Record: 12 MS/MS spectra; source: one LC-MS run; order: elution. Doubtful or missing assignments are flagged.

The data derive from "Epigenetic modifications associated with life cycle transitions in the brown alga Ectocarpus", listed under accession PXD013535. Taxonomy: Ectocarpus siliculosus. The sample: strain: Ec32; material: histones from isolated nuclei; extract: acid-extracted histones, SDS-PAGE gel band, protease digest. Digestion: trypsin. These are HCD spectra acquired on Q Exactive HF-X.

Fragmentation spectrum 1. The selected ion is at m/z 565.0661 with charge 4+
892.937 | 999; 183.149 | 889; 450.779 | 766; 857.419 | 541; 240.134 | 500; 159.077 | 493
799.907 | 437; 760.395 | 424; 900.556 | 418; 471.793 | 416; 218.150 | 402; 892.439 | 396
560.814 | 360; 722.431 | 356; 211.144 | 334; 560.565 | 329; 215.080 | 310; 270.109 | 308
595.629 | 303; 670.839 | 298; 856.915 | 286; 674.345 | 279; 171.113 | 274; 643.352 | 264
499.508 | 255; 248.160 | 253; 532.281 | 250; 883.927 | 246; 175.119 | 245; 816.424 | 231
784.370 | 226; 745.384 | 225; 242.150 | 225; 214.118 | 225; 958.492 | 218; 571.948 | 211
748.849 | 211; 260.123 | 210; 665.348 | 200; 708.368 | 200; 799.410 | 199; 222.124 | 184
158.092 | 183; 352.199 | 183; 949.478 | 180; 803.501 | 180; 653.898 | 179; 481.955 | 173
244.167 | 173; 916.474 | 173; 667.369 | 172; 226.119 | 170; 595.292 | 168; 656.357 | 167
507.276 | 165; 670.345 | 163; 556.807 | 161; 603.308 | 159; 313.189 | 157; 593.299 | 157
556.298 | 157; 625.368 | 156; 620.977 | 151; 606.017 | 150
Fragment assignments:
248.160: y2 +TK
803.501: y7
900.556: y8 +P
450.779: y8²⁺
653.898: y12²⁺
722.431: y13²⁺ +H
481.955: y13³⁺
667.369: y19³⁺
240.134: b2-H2O
670.345: b13-H2O²⁺
670.839: b13-NH3²⁺
560.565: prec-H2O⁴⁺
560.814: prec-NH3⁴⁺
313.189: int(PSK)
Best hit: EKANGNTVHVGIHPSKVQITK
How sure: highly likely, 90%
Explained intensity: 24%
Cleavages seen: 6 of 20

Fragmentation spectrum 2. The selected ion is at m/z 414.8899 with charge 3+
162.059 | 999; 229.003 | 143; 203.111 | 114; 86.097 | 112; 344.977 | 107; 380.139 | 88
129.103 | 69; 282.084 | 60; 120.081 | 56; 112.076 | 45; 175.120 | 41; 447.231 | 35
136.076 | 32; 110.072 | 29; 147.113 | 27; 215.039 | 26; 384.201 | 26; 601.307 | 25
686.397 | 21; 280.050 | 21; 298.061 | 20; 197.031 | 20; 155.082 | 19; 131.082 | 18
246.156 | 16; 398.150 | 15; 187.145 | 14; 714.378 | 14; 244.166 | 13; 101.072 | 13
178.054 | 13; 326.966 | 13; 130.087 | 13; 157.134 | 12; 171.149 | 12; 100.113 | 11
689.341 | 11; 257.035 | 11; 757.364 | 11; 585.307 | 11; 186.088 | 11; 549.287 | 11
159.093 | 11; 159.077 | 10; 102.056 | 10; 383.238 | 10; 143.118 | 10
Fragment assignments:
175.120: y1 +R
447.231: y5
129.103: a2
Best hit: VGAAGAAGAAVGAGSR
How sure: about even, 60%
Alternatives: GGVGGGRGGGVTSPK (less likely, 10%); anything else (less likely, 30%)

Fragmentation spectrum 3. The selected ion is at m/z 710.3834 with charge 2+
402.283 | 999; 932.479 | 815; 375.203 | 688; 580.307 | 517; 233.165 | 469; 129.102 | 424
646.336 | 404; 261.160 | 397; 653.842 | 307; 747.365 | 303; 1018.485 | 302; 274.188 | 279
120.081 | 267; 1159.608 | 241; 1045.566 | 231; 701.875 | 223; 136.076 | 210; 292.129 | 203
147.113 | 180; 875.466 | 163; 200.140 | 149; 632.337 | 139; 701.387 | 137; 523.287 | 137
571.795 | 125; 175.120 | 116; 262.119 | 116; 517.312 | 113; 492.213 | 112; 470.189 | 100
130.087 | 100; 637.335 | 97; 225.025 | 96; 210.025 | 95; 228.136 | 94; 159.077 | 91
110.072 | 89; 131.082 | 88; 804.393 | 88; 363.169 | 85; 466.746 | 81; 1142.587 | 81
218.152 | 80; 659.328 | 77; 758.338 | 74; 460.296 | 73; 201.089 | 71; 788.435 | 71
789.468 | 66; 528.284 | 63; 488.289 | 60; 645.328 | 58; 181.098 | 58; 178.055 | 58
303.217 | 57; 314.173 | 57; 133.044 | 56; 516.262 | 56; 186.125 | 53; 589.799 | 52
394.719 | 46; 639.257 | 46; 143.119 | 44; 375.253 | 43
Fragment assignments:
147.113: y1 +K
303.217: y2 +R
402.283: y3 +V
517.312: y4 +D
632.337: y5 +D
747.365: y6 +D
875.466: y7 +K
932.479: y8 +G
466.746: y8²⁺
1045.566: y9 +L
523.287: y9²⁺
1159.608: y10 +N
580.307: y10²⁺
653.842: y11²⁺ +F
261.160: b2 +LF
375.203: b3 +N
488.289: b4 +L
788.435: b7 +GKD
394.719: b7²⁺
1018.485: b9 +DD
637.335: b11²⁺ +VR
129.102: y1-H2O
130.087: y1-NH3
1142.587: y10-NH3
571.795: y10-NH3²⁺
645.328: y11-NH3²⁺
528.284: b5-NH3
233.165: a2
460.296: a4
701.387: prec-H2O²⁺
701.875: prec-NH3²⁺
186.125: int(GK)
200.140: int(NL-CO)
228.136: int(NL)
262.119: int(FN)
120.081: F immonium
Best hit: LFNLGKDDDVRK
How sure: almost certain, 99%
Explained intensity: 74%
Cleavages seen: 11 of 11

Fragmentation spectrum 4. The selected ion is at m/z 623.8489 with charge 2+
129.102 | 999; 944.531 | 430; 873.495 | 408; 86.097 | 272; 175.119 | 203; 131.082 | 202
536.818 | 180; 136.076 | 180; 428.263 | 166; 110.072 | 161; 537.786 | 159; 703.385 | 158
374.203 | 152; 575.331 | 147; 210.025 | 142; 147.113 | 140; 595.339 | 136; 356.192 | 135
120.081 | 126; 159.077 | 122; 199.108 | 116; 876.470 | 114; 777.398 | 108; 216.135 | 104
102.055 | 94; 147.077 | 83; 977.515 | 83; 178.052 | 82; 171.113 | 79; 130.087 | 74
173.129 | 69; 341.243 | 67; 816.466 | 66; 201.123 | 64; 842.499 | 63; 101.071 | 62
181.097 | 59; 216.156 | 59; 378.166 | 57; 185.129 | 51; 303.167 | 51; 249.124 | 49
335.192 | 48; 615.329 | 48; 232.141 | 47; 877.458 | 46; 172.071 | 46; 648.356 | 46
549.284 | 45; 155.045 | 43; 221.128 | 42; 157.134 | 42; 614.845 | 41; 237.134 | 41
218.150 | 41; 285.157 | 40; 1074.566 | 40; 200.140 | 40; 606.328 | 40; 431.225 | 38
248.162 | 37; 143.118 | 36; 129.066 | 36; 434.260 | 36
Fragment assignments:
175.119: y1 +R
232.141: y2 +G
428.263: y4 +PV
575.331: y5 +F
703.385: y6 +Q
816.466: y7 +L
873.495: y8 +G
944.531: y9 +A
536.818: y10²⁺ +K
303.167: b3 +SSK
374.203: b4 +A
431.225: b5 +G
285.157: b3-H2O
356.192: b4-H2O
147.077: a2
614.845: prec-H2O²⁺
86.097: L/I immonium
101.071: Q immonium
120.081: F immonium
Best hit: SSKAGLQFPVGR
How sure: almost certain, 99%
Explained intensity: 39%
Cleavages seen: 9 of 11

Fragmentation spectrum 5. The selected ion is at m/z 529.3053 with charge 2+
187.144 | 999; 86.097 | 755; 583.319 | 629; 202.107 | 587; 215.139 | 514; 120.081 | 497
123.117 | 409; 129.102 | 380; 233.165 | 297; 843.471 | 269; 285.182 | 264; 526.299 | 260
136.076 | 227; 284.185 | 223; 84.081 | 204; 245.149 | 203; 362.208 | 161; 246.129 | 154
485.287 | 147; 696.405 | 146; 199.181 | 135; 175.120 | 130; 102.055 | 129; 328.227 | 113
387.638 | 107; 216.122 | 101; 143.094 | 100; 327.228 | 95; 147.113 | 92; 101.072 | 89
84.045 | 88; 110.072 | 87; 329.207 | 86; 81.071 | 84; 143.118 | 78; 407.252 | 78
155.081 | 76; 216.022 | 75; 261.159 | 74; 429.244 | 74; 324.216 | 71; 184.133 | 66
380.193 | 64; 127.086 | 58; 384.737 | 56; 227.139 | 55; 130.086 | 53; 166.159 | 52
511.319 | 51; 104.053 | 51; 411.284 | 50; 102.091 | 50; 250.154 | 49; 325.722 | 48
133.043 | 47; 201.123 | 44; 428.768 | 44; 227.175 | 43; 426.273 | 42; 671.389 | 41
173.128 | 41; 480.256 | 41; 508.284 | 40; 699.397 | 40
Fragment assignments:
147.113: y1 +K
429.244: y5
526.299: y6 +P
583.319: y7 +G
696.405: y8 +I
843.471: y9 +F
215.139: b2 +TI
362.208: b3 +F
129.102: y1-H2O
130.086: y1-NH3
187.144: a2
127.086: int(GP-CO)
155.081: int(GP)
233.165: int(IF-CO)
261.159: int(IF)
380.193: int(PPGAG)
84.081: K-NH3 immonium
86.097: L/I immonium
120.081: F immonium
Best hit: TIFIGPPGAGK
How sure: almost certain, 99%
Explained intensity: 54%
Cleavages seen: 6 of 10

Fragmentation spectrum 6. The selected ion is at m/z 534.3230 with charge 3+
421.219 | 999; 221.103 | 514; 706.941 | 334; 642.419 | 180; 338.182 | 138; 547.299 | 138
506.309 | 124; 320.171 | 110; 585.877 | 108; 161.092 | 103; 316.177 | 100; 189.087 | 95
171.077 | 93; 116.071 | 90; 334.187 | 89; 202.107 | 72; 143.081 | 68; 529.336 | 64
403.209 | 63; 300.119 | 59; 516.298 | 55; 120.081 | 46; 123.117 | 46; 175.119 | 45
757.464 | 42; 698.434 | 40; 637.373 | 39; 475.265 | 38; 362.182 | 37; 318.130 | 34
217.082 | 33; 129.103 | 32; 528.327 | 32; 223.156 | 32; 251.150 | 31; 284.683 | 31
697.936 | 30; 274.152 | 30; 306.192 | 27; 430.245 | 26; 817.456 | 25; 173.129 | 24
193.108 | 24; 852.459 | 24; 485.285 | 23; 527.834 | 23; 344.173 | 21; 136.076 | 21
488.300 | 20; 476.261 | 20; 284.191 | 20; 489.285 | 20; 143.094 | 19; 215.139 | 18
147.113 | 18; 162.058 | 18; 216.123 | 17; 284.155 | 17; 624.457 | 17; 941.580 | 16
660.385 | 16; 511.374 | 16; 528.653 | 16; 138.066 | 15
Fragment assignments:
175.119: y1 +R
547.299: y4 +PFQ
274.152: y4²⁺
660.385: y5 +L
529.336: y8²⁺ +IRK
585.877: y9²⁺ +L
642.419: y10²⁺ +L
706.941: y11²⁺ +E
757.464: y12²⁺ +T
189.087: b2 +ST
318.130: b3 +E
941.580: b8
527.834: b9²⁺ +L
697.936: y11-H2O²⁺
698.434: y11-NH3²⁺
171.077: b2-H2O
300.119: b3-H2O
161.092: a2
511.374: int(LIRK)
120.081: F immonium
Best hit: STELLIRKLPFQR
How sure: almost certain, 99%
Explained intensity: 32%
Cleavages seen: 8 of 12

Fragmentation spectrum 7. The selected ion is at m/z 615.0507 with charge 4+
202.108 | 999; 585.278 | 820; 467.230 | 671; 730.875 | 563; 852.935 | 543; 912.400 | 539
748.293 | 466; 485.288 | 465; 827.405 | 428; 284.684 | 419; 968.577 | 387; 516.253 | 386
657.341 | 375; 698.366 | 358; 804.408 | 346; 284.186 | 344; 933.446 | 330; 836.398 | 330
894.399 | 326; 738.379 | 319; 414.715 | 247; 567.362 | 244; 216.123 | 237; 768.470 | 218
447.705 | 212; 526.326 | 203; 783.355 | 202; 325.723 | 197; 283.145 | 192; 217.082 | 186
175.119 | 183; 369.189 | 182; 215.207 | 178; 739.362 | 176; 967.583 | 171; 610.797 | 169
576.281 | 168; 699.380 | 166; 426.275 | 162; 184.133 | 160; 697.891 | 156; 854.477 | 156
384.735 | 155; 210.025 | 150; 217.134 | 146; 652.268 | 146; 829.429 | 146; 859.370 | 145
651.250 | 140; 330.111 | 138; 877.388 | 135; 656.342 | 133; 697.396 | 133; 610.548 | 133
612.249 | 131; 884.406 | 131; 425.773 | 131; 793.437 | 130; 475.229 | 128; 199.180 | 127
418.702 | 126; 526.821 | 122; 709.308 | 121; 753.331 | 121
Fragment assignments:
175.119: y1 +R
793.437: y6
657.341: y10²⁺
730.875: y11²⁺ +F
804.408: y12²⁺ +F
852.935: y13²⁺ +P
738.379: y18³⁺
753.331: b7
217.082: a2
610.548: prec-H2O⁴⁺
610.797: prec-NH3⁴⁺
Best hit: DEGGRHTPFFSNYRPQFFVR
How sure: highly likely, 90%
Explained intensity: 19%
Cleavages seen: 7 of 19

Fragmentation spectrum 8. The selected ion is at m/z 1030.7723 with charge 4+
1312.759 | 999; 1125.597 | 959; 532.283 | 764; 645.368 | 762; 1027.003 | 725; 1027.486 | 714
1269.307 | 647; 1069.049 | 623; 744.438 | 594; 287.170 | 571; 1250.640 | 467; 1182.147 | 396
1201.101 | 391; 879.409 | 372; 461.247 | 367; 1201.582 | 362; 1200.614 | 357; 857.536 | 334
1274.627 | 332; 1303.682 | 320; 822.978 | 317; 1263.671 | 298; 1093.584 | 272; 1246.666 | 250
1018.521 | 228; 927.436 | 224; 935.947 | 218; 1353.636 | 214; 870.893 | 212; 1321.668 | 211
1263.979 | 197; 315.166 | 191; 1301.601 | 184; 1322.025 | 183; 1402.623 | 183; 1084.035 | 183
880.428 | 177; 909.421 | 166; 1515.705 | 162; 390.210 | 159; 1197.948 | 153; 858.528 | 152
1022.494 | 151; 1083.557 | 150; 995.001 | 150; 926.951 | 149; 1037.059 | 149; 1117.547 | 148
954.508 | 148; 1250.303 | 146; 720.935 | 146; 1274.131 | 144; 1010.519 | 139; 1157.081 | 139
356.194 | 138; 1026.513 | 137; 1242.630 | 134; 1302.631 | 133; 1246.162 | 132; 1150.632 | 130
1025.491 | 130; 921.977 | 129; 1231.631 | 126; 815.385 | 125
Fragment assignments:
390.210: y3 +TNR
461.247: y4 +A
532.283: y5 +A
645.368: y6 +I
744.438: y7 +V
1312.759: y13
720.935: y14²⁺ +K
822.978: y16²⁺ +GF
1018.521: y19²⁺ +EM(ox)D
1069.049: y20²⁺ +T
1125.597: y21²⁺ +L
1182.147: y22²⁺ +I
1246.162: y23²⁺ +Q
1250.303: y34³⁺
1269.307: y35³⁺ +G
315.166: b4
1402.623: b14
1515.705: b15 +L
815.385: b16²⁺ +N
879.409: b17²⁺ +Q
935.947: b18²⁺ +I
1037.059: y20-CH4SO²⁺
870.893: b17-NH3²⁺
926.951: b18-H2O²⁺
927.436: b18-NH3²⁺
287.170: a4
1026.513: prec-NH3⁴⁺
356.194: int(LNQ)
1246.666: y23²⁺ 13C
1250.640: y34³⁺ 13C
Best hit: GTGVGGTNDEREQTLNQILTEM(ox)DGFKPTSGIIVIAATNR
How sure: highly likely, 90%
Explained intensity: 58%
Cleavages seen: 17 of 38

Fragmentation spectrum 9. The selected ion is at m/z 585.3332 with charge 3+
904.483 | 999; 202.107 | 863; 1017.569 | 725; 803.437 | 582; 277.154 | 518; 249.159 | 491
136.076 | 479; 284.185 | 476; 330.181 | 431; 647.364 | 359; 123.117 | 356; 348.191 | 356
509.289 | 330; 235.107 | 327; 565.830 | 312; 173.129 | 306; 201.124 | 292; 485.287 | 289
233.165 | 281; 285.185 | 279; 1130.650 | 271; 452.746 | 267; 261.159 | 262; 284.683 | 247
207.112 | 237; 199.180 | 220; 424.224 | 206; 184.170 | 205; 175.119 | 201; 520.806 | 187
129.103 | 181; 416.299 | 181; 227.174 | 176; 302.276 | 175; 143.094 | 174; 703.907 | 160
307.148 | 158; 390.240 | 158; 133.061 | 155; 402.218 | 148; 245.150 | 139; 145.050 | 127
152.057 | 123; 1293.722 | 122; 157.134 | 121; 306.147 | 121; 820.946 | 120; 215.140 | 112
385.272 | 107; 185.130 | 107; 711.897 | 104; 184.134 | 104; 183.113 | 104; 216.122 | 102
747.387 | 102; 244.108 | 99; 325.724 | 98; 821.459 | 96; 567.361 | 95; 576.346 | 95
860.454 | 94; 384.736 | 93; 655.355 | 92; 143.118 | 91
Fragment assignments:
175.119: y1 +R
416.299: y3 +KL
803.437: y7
402.218: y7²⁺
904.483: y8 +T
452.746: y8²⁺
1017.569: y9 +L
509.289: y9²⁺
1130.650: y10 +L
565.830: y10²⁺
1293.722: y11 +Y
647.364: y11²⁺
703.907: y12²⁺ +L
820.946: y14²⁺ +SF
201.124: b2 +LS
348.191: b3 +F
183.113: b2-H2O
330.181: b3-H2O
173.129: a2
199.180: int(LL-CO)
207.112: int(SF-CO)
215.140: int(LT)
227.174: int(LL)
233.165: int(FL-CO)
235.107: int(SF)
249.159: int(LY-CO)
261.159: int(FL)
277.154: int(LY)
390.240: int(LYL)
424.224: int(FLY)
136.076: Y immonium
Best hit: LSFLYLLTGNTDKLR
How sure: almost certain, 99%
Explained intensity: 62%
Cleavages seen: 10 of 14

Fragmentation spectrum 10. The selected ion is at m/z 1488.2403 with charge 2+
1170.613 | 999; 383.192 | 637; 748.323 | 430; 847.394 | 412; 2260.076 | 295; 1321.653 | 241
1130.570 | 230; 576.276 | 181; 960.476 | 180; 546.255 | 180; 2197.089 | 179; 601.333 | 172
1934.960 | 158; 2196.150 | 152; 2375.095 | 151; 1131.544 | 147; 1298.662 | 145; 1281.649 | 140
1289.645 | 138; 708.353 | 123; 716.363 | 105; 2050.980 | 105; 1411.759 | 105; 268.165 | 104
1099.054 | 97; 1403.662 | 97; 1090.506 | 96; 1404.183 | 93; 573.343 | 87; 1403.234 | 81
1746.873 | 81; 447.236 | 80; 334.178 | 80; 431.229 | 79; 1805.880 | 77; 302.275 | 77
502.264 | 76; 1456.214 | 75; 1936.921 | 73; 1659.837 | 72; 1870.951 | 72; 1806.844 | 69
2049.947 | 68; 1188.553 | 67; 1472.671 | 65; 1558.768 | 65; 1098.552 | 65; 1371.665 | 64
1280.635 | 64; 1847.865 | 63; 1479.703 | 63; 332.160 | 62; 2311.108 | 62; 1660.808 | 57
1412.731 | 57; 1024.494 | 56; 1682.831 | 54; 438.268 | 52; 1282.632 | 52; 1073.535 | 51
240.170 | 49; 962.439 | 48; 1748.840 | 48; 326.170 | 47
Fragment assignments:
447.236: y3 +HYK
576.276: y4 +E
748.323: y6 +GD
847.394: y7 +V
960.476: y8 +I
1170.613: y10 +PL
1298.662: y11 +Q
1411.759: y12 +L
1558.768: y13 +M(ox)
1659.837: y14 +T
1746.873: y15 +S
1934.960: y17 +ST
2049.947: y18 +D
2260.076: y20 +PL
1130.570: y20²⁺
1321.653: y24²⁺
334.178: b3 +GIY
431.229: b4 +P
502.264: b5 +A
601.333: b6 +V
716.363: b7 +D
1805.880: b17
1281.649: y11-NH3
1870.951: y17-CH4SO
1073.535: y19-NH3²⁺
573.343: a6
1479.703: prec-NH3²⁺
268.165: int(PAV)
326.170: int(DPL)
332.160: int(YPA)
383.192: int(PAVD)
Best hit: GIYPAVDPLDSTSTM(ox)LQPLIVGDEHYK
How sure: almost certain, 99%
Explained intensity: 66%
Cleavages seen: 18 of 26

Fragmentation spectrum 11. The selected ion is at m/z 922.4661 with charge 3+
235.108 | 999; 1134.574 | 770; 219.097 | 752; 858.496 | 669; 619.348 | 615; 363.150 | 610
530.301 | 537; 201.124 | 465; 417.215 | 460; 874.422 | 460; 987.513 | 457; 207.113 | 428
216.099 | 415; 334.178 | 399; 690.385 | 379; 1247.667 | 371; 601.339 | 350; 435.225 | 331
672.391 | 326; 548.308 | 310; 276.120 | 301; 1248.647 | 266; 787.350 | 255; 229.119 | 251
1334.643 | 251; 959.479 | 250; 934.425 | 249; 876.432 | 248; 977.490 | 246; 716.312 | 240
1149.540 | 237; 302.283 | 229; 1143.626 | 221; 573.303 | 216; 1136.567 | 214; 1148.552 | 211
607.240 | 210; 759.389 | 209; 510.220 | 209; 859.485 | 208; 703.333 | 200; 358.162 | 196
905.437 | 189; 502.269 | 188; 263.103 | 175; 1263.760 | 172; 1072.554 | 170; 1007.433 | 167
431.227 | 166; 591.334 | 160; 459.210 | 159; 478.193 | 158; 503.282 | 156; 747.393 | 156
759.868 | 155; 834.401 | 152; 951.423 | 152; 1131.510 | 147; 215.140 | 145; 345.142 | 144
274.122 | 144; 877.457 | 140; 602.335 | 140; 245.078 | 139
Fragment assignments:
759.389: y7
874.422: y8 +D
987.513: y9 +I
1134.574: y10 +F
1247.667: y11 +I
229.119: b2 +DL
1148.552: b10
703.333: b12²⁺ +PC(cam)
759.868: b13²⁺ +I
1131.510: b10-NH3
201.124: a2
Best hit: DLFDKAKENSPC(cam)IIFIDEIDAVGR
How sure: highly likely, 90%
Explained intensity: 20%
Cleavages seen: 8 of 23

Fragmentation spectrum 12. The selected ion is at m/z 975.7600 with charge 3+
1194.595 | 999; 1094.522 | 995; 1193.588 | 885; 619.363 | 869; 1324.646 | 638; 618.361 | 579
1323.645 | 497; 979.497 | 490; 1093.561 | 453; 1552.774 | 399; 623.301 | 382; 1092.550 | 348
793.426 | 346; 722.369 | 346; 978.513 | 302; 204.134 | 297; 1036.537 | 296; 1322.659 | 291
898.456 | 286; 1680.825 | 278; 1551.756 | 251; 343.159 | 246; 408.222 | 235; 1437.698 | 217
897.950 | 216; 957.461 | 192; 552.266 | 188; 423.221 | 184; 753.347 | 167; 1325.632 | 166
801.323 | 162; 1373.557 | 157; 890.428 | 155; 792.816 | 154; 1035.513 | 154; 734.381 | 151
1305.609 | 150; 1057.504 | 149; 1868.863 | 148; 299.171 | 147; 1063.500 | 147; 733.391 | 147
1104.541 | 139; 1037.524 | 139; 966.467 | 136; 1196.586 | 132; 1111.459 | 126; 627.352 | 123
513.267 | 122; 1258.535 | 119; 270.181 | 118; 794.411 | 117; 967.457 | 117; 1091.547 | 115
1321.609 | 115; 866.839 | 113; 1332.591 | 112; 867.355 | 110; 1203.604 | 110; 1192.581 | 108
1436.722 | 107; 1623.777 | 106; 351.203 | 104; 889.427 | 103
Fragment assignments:
423.221: y3 +FEK
552.266: y4 +E
623.301: y5 +A
722.369: y6 +V
979.497: y8 +WA
1094.522: y9 +D
1193.588: y10 +V
1324.646: y11 +M
753.347: b8
1111.459: b12
1258.535: b13 +F
1373.557: b14 +D
801.323: b16²⁺ +NN
866.839: b17²⁺ +M
792.816: b16-NH3²⁺
1194.595: y10 13C
Best hit: ATGGDTHLGGEDFDNNMVDWAVAEFEK
How sure: highly likely, 90%
Explained intensity: 37%
Cleavages seen: 12 of 26